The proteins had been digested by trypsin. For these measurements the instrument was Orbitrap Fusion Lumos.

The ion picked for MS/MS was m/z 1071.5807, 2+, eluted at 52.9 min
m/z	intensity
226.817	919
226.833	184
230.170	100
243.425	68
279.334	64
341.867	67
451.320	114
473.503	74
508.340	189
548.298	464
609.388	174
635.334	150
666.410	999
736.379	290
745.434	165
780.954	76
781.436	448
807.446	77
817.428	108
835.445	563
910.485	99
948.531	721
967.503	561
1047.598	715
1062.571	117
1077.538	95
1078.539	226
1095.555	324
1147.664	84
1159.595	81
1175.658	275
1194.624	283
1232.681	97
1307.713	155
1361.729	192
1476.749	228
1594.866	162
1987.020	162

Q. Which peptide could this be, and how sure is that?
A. [TMTpro]-GADSTVLVQGEN[Deamidated]GTGK[TMTpro] (0.99)

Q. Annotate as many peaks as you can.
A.
* 666.410 = y4
* 948.531 = b7
* 1047.598 = b8
* 835.445 = b6
* 967.503 = y7
* 548.298 = b3
* 781.436 = y5
* 1095.555 = y8
* 736.379 = b5
* 1194.624 = y9
* 1175.658 = b9
* 1476.749 = b12
* 1078.539 = y8-NH3
* 1361.729 = b11
* 508.340 = y2
* 609.388 = y3
* 1594.866 = y13
* 1307.713 = y10
* 635.334 = b4
* 1062.571 = p-H2O++
* 451.320 = y1
* 817.428 = b6-H2O
* 910.485 = y6
* 1232.681 = b10
* 1077.538 = y8-H2O
* 1147.664 = a9
* 807.446 = a6

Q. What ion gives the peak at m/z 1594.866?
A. m/z 1594.866 represents y13, namely the last 13 residues (STVLVQGENGTGK), charge 1+.